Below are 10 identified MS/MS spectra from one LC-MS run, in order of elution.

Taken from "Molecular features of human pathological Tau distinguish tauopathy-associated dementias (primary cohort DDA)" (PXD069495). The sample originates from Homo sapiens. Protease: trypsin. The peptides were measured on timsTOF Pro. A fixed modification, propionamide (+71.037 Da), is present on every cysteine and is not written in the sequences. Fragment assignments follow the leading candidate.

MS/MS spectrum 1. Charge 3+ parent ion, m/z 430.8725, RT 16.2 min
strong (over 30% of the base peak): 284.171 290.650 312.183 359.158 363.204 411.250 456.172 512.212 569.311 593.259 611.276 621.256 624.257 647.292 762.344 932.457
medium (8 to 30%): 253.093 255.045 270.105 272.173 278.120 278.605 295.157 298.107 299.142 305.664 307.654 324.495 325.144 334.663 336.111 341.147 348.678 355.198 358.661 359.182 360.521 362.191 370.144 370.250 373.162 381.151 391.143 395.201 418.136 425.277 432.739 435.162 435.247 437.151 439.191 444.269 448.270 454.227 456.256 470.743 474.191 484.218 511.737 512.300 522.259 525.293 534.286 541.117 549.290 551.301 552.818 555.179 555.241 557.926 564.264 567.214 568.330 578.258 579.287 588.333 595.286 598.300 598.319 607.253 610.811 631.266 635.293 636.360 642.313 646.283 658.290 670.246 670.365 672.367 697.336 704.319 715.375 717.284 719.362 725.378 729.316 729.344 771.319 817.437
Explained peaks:
mz,ion
411.250,y3
569.311,y5
359.158,b3
621.256,b5
312.183,y2
456.172,b4-18
932.457,y8
593.259,a5
817.437,y7
474.191,b4
670.365,y6
295.157,y2-17
341.147,b3-18
512.300,y4
522.259,y9-17^2+
551.301,y5-18
579.287,y10-18^2+
Potential peptides:
1) DDKDFTGTVHR: firm
Modified residues: none; Share of listed intensity explained: 25%; Bond coverage: 7 of 10

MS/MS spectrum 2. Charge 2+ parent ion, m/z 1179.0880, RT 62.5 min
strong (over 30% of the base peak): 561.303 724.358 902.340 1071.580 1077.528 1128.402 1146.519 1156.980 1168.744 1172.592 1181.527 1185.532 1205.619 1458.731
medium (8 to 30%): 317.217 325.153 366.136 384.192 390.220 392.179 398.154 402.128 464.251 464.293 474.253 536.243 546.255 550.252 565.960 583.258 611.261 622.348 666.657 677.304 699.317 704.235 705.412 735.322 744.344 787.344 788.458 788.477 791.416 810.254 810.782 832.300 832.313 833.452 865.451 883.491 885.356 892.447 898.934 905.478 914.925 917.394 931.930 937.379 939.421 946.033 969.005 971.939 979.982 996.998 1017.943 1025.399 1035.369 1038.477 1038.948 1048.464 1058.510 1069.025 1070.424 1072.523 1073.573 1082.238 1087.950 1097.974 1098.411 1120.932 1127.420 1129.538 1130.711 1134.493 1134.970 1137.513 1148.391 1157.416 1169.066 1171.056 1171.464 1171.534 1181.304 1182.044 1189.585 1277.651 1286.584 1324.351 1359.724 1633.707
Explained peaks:
mz,ion
1071.580,y10
1077.528,b19^2+
1185.532,b10
724.358,b6
788.458,y7
1286.584,b11
464.293,y4
317.217,y3
865.451,y16-17^2+
1069.025,b19-17^2+
611.261,b5
Potential peptides:
1) IEGCHICTSVTPGEPQVFLGK: good
Modified residues: only the fixed ones; Share of listed intensity explained: 14%; Bond coverage: 8 of 20

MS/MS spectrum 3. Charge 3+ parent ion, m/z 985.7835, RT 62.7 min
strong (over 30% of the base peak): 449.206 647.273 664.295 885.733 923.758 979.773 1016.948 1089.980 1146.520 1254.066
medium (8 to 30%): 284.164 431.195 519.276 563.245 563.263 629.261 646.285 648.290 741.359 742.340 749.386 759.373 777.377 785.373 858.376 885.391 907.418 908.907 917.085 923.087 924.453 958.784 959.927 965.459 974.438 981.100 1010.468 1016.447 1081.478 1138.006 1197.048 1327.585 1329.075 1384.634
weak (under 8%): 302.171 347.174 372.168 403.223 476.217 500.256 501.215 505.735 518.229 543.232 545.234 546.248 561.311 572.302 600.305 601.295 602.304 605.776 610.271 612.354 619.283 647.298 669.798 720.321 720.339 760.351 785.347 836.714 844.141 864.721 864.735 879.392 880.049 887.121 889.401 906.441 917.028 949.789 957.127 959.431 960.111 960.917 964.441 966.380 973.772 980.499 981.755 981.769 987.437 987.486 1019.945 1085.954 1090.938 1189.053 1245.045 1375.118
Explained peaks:
mz,ion
1089.980,y18^2+
1146.520,y19^2+
1254.066,y21^2+
979.773,precursor-18^3+
647.273,b6-17
664.295,b6
449.206,b4
777.377,b7
759.373,b7-18
646.285,b6-18
923.087,y23^3+
1081.478,y18-17^2+
908.907,y15^2+
1016.447,y17^2+
563.245,b5
1327.585,y22^2+
431.195,b4-18
1197.048,y20^2+
785.373,y6
749.386,a7
284.164,b3-18
924.453,b8
1138.006,y19-17^2+
907.418,b8-17
885.391,y22^3+
519.276,y4
858.376,y14^2+
760.351,b7-17
545.234,b5-18
302.171,b3
906.441,b8-18
964.441,precursor-64^3+
476.217,int TLM(+15.99)N
959.431,y16^2+
720.321,y12^2+
1375.118,y23-18^2+
669.798,y11^2+
Potential peptides:
1) STLM(+15.99)NTLFNTTFETEEASHHEACVR: firm
Modified residues: oxidation on M4; Share of listed intensity explained: 59%; Bond coverage: 14 of 24

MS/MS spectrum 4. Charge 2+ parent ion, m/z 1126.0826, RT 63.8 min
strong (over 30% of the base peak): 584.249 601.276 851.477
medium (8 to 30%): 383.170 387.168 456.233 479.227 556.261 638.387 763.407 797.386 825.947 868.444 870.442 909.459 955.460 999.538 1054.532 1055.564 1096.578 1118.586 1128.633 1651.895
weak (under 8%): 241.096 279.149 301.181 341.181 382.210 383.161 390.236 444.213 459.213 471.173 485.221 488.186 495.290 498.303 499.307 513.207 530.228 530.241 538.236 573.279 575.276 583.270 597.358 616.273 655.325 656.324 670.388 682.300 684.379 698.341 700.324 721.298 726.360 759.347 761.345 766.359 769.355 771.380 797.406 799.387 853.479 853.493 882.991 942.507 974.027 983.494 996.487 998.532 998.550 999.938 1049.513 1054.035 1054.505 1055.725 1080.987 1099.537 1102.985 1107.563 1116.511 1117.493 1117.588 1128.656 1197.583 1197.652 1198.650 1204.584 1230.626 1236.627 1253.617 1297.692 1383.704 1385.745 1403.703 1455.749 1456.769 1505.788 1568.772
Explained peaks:
mz,ion
601.276,b6
851.477,y8
584.249,b6-17
1055.564,y10
1054.532,b11
825.947,y17^2+
868.444,b9
955.460,b10
1198.650,y12 isotope
998.550,y9
996.487,b21^2+
1197.652,y12
1117.588,precursor-17^2+
1107.563,b12-18
471.173,b5-17
797.406,b8
1253.617,b14
583.270,b6-18
1568.772,b17
488.186,b5
498.303,y4
698.341,b7
1236.627,b14-17
573.279,a6
Potential peptides:
1) AAGCNIPVASVAAGFPAGQTHLK: firm
Modified residues: only the fixed ones; Share of listed intensity explained: 40%; Bond coverage: 13 of 22

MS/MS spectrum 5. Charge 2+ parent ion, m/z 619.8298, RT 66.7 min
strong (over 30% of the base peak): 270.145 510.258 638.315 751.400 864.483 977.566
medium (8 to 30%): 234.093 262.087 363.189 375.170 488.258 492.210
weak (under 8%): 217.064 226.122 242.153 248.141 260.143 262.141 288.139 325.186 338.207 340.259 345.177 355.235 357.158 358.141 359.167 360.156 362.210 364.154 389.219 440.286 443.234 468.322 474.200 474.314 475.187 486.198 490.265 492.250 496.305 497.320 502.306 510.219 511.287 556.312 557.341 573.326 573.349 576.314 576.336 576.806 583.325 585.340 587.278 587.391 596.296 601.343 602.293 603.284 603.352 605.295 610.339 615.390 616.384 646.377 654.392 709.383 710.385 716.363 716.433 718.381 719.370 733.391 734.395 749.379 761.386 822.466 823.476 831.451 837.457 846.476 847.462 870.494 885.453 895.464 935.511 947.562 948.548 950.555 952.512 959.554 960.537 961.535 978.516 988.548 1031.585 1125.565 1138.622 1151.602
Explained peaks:
mz,ion
864.483,y7
751.400,y6
977.566,y8
638.315,y5
510.258,y4
375.170,b3
262.087,b2
363.189,y3
234.093,a2
488.258,b4
492.210,int QFTD
288.139,int CL
355.235,int LLQ
490.265,int LQFT
492.250,y4-18
262.141,y2
959.554,y8-18
260.143,int CL-28
345.177,y3-18
468.322,int LLLQ
846.476,y7-18
576.314,y9^2+
389.219,int LQF
340.259,int LLL
242.153,int LQ
847.462,y7-17
364.154,int FTD
357.158,b3-18
1151.602,y9
961.535,y8-17 isotope
733.391,y6-18
960.537,y8-17
583.325,b5-18
502.306,int LLQF
601.343,b5
573.349,a5
Potential peptides:
1) SCLLLQFTDK: firm
Modified residues: only the fixed ones; Share of listed intensity explained: 72%; Bond coverage: 8 of 9

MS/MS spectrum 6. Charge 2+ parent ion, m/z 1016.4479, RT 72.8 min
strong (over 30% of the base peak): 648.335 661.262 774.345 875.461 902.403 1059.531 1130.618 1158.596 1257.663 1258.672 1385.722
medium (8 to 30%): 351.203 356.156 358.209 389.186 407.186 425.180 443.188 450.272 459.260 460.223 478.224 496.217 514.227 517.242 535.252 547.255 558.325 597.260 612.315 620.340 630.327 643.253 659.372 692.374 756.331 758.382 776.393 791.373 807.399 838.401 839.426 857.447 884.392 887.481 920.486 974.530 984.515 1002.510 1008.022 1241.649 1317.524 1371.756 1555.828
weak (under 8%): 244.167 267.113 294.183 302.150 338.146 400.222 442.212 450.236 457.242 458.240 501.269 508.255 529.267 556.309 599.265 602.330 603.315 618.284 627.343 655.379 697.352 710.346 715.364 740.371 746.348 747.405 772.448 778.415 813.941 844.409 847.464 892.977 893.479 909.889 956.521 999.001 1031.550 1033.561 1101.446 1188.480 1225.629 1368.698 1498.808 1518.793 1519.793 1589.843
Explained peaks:
mz,ion
1317.524,y11
697.352,b7-18
1101.446,y9
1188.480,y10
529.267,b5
508.255,y4
599.265,b6-17
501.269,a5
715.364,b7
844.409,b8
909.889,y16^2+
Potential peptides:
1) NVLSDSVESSDDEFFDAR: good
Modified residues: none; Share of listed intensity explained: 4%; Bond coverage: 6 of 17

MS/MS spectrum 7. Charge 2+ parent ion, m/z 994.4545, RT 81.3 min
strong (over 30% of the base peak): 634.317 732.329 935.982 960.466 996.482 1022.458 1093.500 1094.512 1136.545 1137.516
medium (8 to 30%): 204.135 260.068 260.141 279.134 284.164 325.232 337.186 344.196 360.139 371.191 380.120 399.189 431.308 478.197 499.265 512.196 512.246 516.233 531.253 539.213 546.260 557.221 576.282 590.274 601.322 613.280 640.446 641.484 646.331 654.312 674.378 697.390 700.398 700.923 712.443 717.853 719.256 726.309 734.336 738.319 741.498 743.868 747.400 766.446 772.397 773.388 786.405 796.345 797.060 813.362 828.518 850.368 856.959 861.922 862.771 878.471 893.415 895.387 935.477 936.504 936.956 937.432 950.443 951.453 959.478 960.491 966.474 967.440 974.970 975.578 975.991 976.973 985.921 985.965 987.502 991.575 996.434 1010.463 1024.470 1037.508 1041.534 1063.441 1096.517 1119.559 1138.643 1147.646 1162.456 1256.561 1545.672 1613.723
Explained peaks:
mz,ion
1022.458,y8
1094.512,y9 isotope
1093.500,y9
732.329,b6
546.260,b5
1256.561,y10
399.189,b4
344.196,y3-18
893.415,y14^2+
895.387,b7
371.191,a4
985.921,precursor-17^2+
Potential peptides:
1) DSPVFWYAPECLM(+15.99)QSK: good
Modified residues: oxidation on M13; Share of listed intensity explained: 17%; Bond coverage: 6 of 15

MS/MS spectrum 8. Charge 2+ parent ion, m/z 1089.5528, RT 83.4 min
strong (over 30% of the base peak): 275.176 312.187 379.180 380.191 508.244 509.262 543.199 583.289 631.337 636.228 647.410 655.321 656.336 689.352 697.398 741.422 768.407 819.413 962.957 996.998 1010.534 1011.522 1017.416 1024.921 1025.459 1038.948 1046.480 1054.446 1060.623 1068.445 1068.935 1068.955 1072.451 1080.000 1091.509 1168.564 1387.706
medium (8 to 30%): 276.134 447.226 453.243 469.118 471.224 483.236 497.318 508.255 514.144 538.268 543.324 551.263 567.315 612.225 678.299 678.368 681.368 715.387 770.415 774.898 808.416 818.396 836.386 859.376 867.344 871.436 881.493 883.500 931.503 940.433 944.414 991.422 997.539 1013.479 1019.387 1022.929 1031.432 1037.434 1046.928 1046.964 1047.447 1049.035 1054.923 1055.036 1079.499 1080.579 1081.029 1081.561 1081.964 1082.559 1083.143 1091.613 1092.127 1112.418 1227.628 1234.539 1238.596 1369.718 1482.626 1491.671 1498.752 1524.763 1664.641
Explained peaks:
mz,ion
655.321,b5
1010.534,b8
380.191,b3
1168.564,y9
768.407,b6
508.255,b4
881.493,b7
1081.029,precursor-17^2+
940.433,y7-18
Potential peptides:
1) (+42.01)-SLHQFLLEPITCHAWNR: good
Modified residues: acetylation on the N-terminus; Share of listed intensity explained: 13%; Bond coverage: 6 of 16

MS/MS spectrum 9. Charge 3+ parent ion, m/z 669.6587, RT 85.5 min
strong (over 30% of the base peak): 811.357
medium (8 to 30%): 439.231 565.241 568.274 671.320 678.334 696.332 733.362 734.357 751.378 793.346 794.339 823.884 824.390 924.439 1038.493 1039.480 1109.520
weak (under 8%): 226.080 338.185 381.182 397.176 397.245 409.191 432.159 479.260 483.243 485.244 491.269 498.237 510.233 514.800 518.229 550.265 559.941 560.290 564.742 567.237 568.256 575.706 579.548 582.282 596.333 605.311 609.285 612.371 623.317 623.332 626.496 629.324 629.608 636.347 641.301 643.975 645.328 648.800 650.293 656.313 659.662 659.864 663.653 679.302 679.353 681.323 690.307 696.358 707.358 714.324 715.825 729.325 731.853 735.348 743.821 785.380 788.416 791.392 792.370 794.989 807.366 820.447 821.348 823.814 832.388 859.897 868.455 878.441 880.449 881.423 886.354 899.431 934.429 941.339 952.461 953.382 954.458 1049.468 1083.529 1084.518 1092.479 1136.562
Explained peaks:
mz,ion
811.357,y6
696.332,y5
1038.493,y8
439.231,y3
568.274,y4
734.357,b7-17
924.439,y7
678.334,y5-18
751.378,b7
733.362,b7-18
794.339,y6-17
793.346,y6-18
1109.520,y9
1083.529,b10
338.185,y2
623.317,b5
648.800,y11-17^2+
679.302,y5-17
880.449,b8-18
881.423,b8-17
605.311,b5-18
952.461,b9-17
409.191,b3
1092.479,y9-17
550.265,y4-18
510.233,b4
791.392,y14-17^2+
397.176,y6-18^2+
663.653,precursor-18^3+
Potential peptides:
1) FFNTLAGFANIDQETYR: firm
Modified residues: none; Share of listed intensity explained: 50%; Bond coverage: 12 of 16

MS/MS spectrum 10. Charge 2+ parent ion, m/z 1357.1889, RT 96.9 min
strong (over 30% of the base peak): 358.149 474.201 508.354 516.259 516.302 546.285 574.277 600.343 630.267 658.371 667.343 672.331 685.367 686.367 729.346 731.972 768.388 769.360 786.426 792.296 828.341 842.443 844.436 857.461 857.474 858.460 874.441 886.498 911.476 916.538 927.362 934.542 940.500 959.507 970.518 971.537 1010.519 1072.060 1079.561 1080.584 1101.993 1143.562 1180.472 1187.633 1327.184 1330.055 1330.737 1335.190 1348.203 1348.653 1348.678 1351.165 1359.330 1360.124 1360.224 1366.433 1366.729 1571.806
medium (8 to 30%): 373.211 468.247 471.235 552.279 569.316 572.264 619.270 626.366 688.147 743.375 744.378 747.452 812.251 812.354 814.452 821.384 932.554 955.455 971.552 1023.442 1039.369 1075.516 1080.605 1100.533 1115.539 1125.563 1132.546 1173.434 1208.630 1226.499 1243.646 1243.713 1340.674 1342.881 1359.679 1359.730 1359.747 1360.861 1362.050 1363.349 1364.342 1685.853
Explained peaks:
mz,ion
786.426,y6
1348.678,precursor-17^2+
600.343,y5
1143.562,b11
474.201,b4
842.443,b8
1010.519,b10-18
857.461,y7
1348.203,precursor-18^2+
911.476,b9-18
814.452,a8
743.375,b7
1125.563,b11-18
1340.674,b13-18
1685.853,y14
Potential peptides:
1) LGCEVLGVSVDSQFTHLAWINTPR: good
Modified residues: only the fixed ones; Share of listed intensity explained: 19%; Bond coverage: 8 of 23